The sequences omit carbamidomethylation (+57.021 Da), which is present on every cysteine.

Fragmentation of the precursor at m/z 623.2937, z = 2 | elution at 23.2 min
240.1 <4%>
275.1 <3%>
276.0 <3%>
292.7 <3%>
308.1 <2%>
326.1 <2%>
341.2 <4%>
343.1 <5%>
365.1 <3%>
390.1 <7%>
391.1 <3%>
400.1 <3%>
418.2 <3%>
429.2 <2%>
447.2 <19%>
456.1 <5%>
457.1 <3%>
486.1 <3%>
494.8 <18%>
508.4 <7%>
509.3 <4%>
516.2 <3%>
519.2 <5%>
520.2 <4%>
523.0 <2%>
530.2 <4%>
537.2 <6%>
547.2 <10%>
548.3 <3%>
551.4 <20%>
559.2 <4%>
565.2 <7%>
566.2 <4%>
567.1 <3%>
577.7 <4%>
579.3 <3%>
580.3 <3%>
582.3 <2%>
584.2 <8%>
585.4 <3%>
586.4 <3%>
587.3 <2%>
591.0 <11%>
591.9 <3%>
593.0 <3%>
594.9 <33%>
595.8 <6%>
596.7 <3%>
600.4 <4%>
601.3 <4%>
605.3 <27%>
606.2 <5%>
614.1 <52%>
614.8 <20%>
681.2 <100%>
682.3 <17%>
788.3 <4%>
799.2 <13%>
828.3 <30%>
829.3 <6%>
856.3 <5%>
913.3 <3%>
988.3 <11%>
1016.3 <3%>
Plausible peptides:
1. GSLCFPHGGTGR (0.99)
Modified residues: only the fixed ones | Error: +0.6 ppm | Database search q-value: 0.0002 | Order not fixed by the main ion series: T10-R12
Fragment annotation:
240.1	b3-H2O
400.1	b4-H2O
418.2	b4
447.2	y5
494.8	y9^2+
537.2	a5
547.2	b5-H2O
548.3	b5-H2O isotope
551.4	y10^2+
565.2	b5
584.2	y6
585.4	y6 isotope
594.9	y11^2+
614.1	precursor-H2O^2+
681.2	y7
682.3	y7 isotope
799.2	b7
828.3	y8
829.3	y8 isotope
856.3	b8
913.3	b9
988.3	y9

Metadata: Instrument and fragmentation method: Orbitrap Fusion ETD, CID. Low-resolution MS/MS; allow 0.5 m/z on fragment masses. Origin: chemical peptide synthesis.